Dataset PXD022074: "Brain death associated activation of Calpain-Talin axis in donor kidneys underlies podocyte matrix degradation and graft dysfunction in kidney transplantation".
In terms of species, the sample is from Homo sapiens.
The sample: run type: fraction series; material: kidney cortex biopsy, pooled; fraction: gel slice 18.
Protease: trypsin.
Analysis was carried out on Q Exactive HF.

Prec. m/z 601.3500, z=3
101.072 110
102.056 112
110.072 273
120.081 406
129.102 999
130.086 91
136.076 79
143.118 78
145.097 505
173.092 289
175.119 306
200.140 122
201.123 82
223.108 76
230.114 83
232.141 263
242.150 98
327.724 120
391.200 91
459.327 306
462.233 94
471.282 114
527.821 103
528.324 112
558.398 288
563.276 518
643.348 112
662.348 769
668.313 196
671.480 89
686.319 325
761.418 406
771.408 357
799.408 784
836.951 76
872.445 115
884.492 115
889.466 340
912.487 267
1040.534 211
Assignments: 102.056 immonium E, 129.102 y1-H2O, 130.086 y1-NH3, 145.097 a2, 173.092 b2, 230.114 b3, 459.327 y4, 558.398 y5, 671.480 y6
Possible identities:
  TAGVKVETTEDLVAKLK - very likely, 90%
Chemical formula: C79H140N20O27
Calculated mass: 1801.0197 Da
Protein match: Electron transfer flavoprotein subunit beta (ETFB, P38117)
Protein positions: 234-250
Stretches of unproven order: T1-A2, V4-D11, A14-K17
Looks chimeric with: NRPSSGSLIQVVTTEGR (3+), giving 175.119 y1, 232.141 y2, 462.233 y4, 563.276 y5, 662.348 y6, 686.319 b7, 761.418 y7, 799.408 b8, 912.487 b9